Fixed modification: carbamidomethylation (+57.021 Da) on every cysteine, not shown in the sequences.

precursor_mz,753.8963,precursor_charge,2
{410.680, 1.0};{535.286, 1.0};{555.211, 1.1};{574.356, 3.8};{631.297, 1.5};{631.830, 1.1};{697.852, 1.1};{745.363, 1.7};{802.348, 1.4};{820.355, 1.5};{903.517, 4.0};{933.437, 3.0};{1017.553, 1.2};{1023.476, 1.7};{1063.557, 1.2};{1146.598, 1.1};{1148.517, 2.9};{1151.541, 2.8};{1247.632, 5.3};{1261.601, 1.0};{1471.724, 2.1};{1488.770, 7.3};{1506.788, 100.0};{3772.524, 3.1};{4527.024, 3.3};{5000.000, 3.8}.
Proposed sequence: KMTENSEISQLVK, 0.99
Molecular formula: C63H111N17O23S
Mass error: +1.4 ppm
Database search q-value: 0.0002
Measured neutral mass: 1505.778 Da
Annotation:
{410.680, 1.0} (b7^2+);{535.286, 1.0} (none);{555.211, 1.1} (none);{574.356, 3.8} (y5);{631.297, 1.5} (b11^2+);{631.830, 1.1} (none);{697.852, 1.1} (none);{745.363, 1.7} (none);{802.348, 1.4} (b7-H2O);{820.355, 1.5} (b7);{903.517, 4.0} (y8);{933.437, 3.0} (b8);{1017.553, 1.2} (y9);{1023.476, 1.7} (none);{1063.557, 1.2} (none);{1146.598, 1.1} (y10);{1148.517, 2.9} (b10);{1151.541, 2.8} (none);{1247.632, 5.3} (y11);{1261.601, 1.0} (b11);{1471.724, 2.1} (none);{1488.770, 7.3} (none);{1506.788, 100.0} (p);{3772.524, 3.1} (none);{4527.024, 3.3} (none);{5000.000, 3.8} (none).

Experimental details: Sample organism: Adineta vaga. Proteolytic enzyme: trypsin. Instrument of acquisition: timsTOF Pro.